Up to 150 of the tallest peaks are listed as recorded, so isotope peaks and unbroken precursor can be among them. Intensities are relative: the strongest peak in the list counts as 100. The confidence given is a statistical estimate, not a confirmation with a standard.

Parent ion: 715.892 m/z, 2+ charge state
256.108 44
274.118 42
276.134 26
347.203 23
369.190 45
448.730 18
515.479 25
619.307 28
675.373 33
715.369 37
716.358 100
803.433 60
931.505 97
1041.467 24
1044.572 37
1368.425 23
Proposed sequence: WSLLQQQK(+72.02)TAR
Posterior probability: 75%
Assigned peaks: 256.108 [b2-H2O]; 274.118 [b2]; 347.203 [y3]; 369.190 [b3-H2O]; 675.373 [y5]; 803.433 [y6]; 931.505 [y7]; 1044.572 [y8]

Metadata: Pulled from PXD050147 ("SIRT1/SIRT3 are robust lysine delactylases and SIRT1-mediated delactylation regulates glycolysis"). Sample from Homo sapiens. Experimental condition: strain: HepG2; material: cells; health: hepatoblastoma; genotype: SIRT1 knockout; extract: lysine lactylation peptide enrichment (pan anti-Kla). Proteins were proteolysed with trypsin. Setup: Q Exactive HF, HCD.